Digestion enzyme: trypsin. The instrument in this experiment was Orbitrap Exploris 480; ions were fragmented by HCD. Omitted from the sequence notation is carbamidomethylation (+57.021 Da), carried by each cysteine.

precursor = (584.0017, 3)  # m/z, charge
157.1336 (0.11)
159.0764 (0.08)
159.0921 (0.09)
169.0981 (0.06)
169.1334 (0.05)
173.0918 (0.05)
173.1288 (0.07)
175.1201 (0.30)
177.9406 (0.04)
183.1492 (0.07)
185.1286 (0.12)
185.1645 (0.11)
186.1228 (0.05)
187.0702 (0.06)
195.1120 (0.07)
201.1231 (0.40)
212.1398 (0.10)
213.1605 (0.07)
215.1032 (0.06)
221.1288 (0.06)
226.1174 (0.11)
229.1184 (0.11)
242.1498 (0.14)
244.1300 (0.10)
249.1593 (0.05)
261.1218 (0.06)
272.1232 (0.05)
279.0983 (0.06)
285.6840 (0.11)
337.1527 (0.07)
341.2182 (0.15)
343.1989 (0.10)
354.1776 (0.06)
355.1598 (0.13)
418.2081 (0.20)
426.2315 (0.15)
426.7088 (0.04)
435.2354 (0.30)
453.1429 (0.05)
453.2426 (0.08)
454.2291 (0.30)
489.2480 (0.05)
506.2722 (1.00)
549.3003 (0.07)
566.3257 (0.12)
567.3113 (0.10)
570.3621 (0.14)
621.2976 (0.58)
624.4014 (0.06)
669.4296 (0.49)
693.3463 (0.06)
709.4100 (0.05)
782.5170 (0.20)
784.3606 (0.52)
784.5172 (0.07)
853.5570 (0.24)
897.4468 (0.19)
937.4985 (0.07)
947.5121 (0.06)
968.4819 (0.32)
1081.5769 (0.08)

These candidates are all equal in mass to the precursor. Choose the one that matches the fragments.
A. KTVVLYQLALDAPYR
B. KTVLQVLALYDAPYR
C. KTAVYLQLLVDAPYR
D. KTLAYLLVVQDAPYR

B, i.e. KTVLQVLALYDAPYR. Match counts for b and y ions: 4 for A, 13 for B, 4 for C and 5 for D.

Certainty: 0.99
Peak labels: 157.1336 (int(LA-CO)); 159.0764 (int(DA-CO)); 169.0981 (int(AP)); 173.1288 (int(TV-CO)); 175.1201 (y1); 185.1286 (int(LA)); 185.1645 (int(VL-CO)); 187.0702 (int(DA)); 201.1231 (int(TV)); 212.1398 (b2-H2O); 213.1605 (int(VL)); 242.1498 (int(LQ)); 261.1218 (int(PY)); 279.0983 (int(YD)); 285.6840 (b5(2+)); 341.2182 (int(VLQ)); 418.2081 (y3-NH3); 435.2354 (y3); 489.2480 (y4-NH3); 506.2722 (y4); 570.3621 (b5); 621.2976 (y5); 669.4296 (b6); 782.5170 (b7); 784.3606 (y6); 853.5570 (b8); 897.4468 (y7); 968.4819 (y8); 1081.5769 (y9)